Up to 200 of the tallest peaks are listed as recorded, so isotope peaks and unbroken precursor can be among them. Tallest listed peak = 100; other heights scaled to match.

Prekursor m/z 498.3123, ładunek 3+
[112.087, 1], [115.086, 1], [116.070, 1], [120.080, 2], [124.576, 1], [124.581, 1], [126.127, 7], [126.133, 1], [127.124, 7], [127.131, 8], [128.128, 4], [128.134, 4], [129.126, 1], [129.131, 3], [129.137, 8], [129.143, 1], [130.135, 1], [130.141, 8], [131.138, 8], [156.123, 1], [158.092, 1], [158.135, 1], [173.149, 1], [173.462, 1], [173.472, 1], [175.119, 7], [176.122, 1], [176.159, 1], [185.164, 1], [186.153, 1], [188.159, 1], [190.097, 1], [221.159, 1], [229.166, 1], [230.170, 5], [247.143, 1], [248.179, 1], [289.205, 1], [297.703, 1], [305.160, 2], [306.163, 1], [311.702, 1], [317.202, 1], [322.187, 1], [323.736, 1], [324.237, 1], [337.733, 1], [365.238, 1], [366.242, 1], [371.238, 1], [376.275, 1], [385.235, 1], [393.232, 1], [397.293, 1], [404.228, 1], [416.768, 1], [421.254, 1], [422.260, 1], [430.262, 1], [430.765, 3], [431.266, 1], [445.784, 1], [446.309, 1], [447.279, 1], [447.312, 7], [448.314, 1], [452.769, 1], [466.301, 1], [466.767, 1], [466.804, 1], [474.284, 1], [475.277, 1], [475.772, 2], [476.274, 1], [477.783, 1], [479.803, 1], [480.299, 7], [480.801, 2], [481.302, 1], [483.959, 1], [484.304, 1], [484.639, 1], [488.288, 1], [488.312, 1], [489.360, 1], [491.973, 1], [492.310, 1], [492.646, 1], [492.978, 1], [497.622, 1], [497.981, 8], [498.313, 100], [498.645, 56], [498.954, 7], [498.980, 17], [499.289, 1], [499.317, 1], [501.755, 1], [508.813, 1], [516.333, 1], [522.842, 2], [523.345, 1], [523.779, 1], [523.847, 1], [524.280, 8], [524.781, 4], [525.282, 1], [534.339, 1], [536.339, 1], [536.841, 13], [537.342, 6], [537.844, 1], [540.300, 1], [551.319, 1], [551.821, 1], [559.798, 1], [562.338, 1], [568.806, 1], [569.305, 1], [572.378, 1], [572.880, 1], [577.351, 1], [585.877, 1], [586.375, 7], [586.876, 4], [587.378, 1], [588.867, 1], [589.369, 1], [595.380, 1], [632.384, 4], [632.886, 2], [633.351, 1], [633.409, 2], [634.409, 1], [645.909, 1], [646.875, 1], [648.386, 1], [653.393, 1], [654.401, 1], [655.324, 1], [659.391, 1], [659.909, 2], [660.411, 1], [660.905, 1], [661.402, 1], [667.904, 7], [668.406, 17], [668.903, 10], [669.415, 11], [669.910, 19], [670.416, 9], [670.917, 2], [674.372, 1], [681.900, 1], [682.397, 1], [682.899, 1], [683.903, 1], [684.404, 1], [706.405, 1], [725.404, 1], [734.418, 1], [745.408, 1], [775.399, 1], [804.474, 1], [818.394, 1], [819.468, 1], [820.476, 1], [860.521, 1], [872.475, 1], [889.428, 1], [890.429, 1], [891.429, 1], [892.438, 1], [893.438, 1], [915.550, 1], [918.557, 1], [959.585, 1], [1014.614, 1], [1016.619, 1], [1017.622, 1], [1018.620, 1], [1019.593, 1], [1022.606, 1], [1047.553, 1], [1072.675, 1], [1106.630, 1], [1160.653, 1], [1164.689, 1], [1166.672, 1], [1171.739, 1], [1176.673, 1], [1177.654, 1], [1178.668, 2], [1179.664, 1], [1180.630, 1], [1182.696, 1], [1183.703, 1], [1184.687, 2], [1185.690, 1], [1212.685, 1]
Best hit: [TMT6plex]-SK[TMT6plex]GEVLVFR (0.99)
PTMs: a TMT 6/10/11-plex tag on the N-terminus and a TMT 6/10/11-plex tag on K2
Molecular formula: C63[13C]8H119N15[15N]2O17
Precursor mass error: -1.9 ppm
Intensity explained: 63%
Backbone bonds with an ion: 7 of 8
Protein match: Putative ATP-binding cassette (ABC) transporter protein (CTHT_0046530, G0S9N5)
Residues whose order the peaks leave open: G3-E4
Assignments:
ion	m/z
y1	175.119
y2	322.187
y3	421.254
y4	534.339
y5	633.409
y7	819.468
y8++	588.867
b1	317.202
b2++	337.733
b4	860.521
b4++	430.765
b5	959.585
b5++	480.299
b6	1072.675
b6++	536.841
b7	1171.739
b7++	586.375
b8++	659.909
y1-NH3	158.092
y2-NH3	305.160
y3-NH3	404.228
a1	289.205
p-H2O+++	492.310
p+++	498.313
imm(R-NH3)	112.087
imm(F)	120.080
whole tag	230.170
tag reporter	126.127
tag reporter	126.133
tag reporter	127.124
tag reporter	127.131
tag reporter	128.128
tag reporter	128.134
tag reporter	129.126
tag reporter	129.131
tag reporter	129.137
tag reporter	129.143
tag reporter	130.135
tag reporter	130.141
tag reporter	131.138
y1 isotope	176.122
y2-NH3 isotope	306.163
b4++ isotope	431.266
b5++ isotope	480.801
b5++ 2nd isotope	481.302
p-H2O+++ isotope	492.646
p-H2O+++ 2nd isotope	492.978
p+++ isotope	498.645
p+++ 2nd isotope	498.980
p+++ 3rd isotope	499.317
b6++ isotope	537.342
b6++ 2nd isotope	537.844
b7++ isotope	586.876
b7++ 2nd isotope	587.378
y8++ isotope	589.369
y5 isotope	634.409
b8++ isotope	660.411
y7 isotope	820.476

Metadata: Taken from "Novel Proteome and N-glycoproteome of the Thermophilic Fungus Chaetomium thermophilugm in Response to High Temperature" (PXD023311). Taxon: Thermochaetoides thermophila. Recorded for this sample: strain: CGMCC 3.17990; material: mycelium; medium: CCM medium; time: 3 days growth; temperature: 30, 50 and 55 °C mixed in one TMT set; fraction: 4. The protease here was trypsin. The mass spectrometer used was Q Exactive Plus, with HCD as the fragmentation method.